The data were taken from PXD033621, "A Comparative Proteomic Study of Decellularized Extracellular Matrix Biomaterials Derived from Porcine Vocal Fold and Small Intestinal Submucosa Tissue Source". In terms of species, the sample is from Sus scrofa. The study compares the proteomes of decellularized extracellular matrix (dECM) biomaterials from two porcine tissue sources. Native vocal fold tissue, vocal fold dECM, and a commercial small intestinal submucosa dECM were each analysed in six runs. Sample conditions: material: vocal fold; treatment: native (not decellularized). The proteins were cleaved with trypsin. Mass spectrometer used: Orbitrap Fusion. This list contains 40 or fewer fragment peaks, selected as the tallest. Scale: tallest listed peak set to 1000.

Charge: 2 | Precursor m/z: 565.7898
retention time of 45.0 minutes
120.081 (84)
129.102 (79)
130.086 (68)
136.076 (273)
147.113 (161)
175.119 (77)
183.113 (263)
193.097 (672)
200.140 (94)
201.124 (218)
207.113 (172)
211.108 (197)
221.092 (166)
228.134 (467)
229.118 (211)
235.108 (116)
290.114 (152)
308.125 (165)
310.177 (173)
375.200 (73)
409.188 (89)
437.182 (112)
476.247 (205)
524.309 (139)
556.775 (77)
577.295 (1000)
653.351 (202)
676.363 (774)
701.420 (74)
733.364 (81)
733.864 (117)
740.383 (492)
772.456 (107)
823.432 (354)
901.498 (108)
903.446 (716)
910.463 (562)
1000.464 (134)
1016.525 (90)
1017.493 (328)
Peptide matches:
1) LNYSETLYK (prob. 0.50)
2) INYSETLYK (prob. 0.50)
Explained peaks, assuming the first: 147.113 y1+ +K; 310.177 y2+ +Y; 524.309 y4+ +TL; 653.351 y5+ +E; 740.383 y6+ +S; 903.446 y7+ +Y; 1017.493 y8+ +N; 228.134 b2+ +LN; 129.102 y1-H2O+; 130.086 y1-NH3+; 1000.464 y8-NH3+; 211.108 b2-NH3+; 200.140 a2+; 136.076 immonium Y
Further peaks fit a co-eluting peptide: GYSFVTTAER (2+, m/z 565.78): 175.119 y1+; 221.092 b2+; 308.125 b3+; 375.200 y3+; 476.247 y4+; 577.295 y5+; 676.363 y6+; 823.432 y7+; 910.463 y8+